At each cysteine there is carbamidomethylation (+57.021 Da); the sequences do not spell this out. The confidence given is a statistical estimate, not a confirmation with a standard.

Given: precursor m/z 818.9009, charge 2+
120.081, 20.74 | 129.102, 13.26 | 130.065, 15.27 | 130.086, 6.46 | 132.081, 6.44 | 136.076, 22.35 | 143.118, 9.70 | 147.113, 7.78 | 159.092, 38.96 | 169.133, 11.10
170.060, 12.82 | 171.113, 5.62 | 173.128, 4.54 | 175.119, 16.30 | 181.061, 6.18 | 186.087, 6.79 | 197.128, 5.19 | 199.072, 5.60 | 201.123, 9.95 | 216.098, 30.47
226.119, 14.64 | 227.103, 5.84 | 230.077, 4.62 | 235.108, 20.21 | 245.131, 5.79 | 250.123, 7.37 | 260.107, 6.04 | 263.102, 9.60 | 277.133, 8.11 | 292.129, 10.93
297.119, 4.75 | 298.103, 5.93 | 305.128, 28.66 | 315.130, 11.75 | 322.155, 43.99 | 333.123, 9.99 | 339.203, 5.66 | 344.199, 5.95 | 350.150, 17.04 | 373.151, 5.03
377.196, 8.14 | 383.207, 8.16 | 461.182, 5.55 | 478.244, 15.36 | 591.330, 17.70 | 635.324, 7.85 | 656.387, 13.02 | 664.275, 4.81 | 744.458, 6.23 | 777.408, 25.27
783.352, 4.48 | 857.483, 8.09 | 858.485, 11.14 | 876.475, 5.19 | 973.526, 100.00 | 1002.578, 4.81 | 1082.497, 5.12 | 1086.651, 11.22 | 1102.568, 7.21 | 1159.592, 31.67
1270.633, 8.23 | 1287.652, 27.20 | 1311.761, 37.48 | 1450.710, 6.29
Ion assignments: 136.08 is immonium Y; 159.09 is immonium W; 169.13 is internal-PV-28; 175.12 is y1; 186.09 is internal-QG; 197.13 is internal-PV; 227.10 is internal-EP; 292.13 is internal-YQ; 297.12 is internal-QGE-18; 315.13 is internal-QGE; 322.16 is a2; 350.15 is b2; 377.20 is y3; 383.21 is internal-PVW; 461.18 is b3-17; 478.24 is y4; 591.33 is y5; 635.32 is y11-18^2; 664.28 is b5; 777.41 is y6; 876.48 is y7; 973.53 is y8; 1102.57 is y9; 1159.59 is y10; 1270.63 is y11-17; 1287.65 is y11; 1450.71 is y12
Proposed peptides:
1) WYQGEPVWLTAMR | 0.99
Modified residues: none
Elemental formula: C77H109N19O19S
Calculated mass: 1635.7868 Da
Explained intensity: 55%
Bonds covered: 11 of 12
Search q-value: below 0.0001
Protein: Ectonucleotide pyrophosphatase/phosphodiesterase 1 (enpp1, A0A8C4GI86)
Location: 183-195
Neutral mass: 1635.787 Da

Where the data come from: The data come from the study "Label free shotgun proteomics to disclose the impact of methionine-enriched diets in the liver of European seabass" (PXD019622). The sample derives from Dicentrarchus labrax. Digestion protease: trypsin. Note that the instrument was Q Exactive.